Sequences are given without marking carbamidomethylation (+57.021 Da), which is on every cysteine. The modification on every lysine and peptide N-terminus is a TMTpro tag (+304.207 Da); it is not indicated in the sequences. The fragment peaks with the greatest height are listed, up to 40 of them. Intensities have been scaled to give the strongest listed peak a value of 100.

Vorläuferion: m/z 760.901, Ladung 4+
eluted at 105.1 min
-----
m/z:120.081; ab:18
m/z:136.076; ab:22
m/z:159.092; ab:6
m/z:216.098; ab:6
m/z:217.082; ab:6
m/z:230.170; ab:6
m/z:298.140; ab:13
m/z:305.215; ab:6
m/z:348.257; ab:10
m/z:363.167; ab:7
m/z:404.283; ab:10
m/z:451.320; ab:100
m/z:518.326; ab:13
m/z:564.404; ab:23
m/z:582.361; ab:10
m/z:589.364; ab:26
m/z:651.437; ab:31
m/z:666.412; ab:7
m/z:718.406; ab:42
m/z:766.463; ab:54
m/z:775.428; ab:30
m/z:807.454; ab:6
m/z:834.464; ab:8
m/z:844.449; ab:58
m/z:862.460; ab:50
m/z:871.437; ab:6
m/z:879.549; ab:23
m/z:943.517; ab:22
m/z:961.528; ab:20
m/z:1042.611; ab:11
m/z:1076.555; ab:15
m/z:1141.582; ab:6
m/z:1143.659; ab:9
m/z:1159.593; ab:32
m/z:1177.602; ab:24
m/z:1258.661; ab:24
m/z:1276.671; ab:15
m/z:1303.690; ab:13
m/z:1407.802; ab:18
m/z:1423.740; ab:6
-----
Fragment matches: imm(F) at 120.081, imm(Y) at 136.076, internal SQ at 216.098, internal DT at 217.082, tag ion at 305.215, internal FSQ at 363.167, b1 at 404.283, y1 at 451.320, b2 at 518.326, y2 at 564.404, b3 at 589.364, y3 at 651.437, b4 at 718.406, y4 at 766.463, b5 at 775.428, a6 at 834.464, b6-H2O at 844.449, b6 at 862.460, y5 at 879.549, b7-H2O at 943.517, b7 at 961.528, y6 at 1042.611, b8 at 1076.555, y7 at 1143.659, b9-H2O at 1159.593, b9 at 1177.602, b10-H2O at 1258.661, b10 at 1276.671, y8 at 1303.690, b11 at 1423.740
Leading candidate: VNAEGSVDTVFSQVCTYLDSLK (99%)
Mods: only the fixed ones | Chemical formula: C121[13C]14H216N28[15N]4O44S | Bond coverage: 19 of 21 | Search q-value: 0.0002 | Precursor neutral mass: 3039.575 Da | Order not shown by the fragments: S12-V14

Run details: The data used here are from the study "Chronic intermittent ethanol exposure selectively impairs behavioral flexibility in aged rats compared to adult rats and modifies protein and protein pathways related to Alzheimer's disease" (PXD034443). The sample originates from Rattus norvegicus. Young adult (8 weeks) and aged (70 weeks) rats received ethanol or water by gavage every other day ten times, then were tested for spatial memory and behavioral flexibility. Hippocampal proteomes and phosphoproteomes were compared between ethanol- and water-treated rats within each age group using TMTpro multiplexing, with one plex per age group fractionated into many runs. Digestion: trypsin. Spectra from Q Exactive HF.